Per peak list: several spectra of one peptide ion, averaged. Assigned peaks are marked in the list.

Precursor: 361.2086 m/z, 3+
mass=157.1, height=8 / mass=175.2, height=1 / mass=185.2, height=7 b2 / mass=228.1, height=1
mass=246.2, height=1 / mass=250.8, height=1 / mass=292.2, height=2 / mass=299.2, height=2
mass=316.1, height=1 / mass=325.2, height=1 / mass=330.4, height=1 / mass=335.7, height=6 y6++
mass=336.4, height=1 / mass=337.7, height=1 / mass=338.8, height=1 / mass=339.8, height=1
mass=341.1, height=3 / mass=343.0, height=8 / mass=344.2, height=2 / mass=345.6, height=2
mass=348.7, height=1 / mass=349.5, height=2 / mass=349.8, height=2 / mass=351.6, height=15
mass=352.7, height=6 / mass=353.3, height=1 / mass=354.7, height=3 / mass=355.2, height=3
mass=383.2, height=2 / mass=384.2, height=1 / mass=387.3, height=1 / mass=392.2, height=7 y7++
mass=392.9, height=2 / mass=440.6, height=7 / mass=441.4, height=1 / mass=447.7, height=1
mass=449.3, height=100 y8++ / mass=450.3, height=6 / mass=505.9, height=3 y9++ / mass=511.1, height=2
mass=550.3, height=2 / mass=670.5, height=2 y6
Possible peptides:
1) ALNLSGHLTR (confident)
Mods: none
Chemical formula: C46H80N16O14
Monoisotopic mass: 1080.6040 Da
Share of listed intensity explained: 57%
Protein's organism: Schizosaccharomyces pombe

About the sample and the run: This sample is of Schizosaccharomyces pombe origin. Precursor fragmentation: CID. Fragment masses are of low resolution, good to about 0.5 m/z.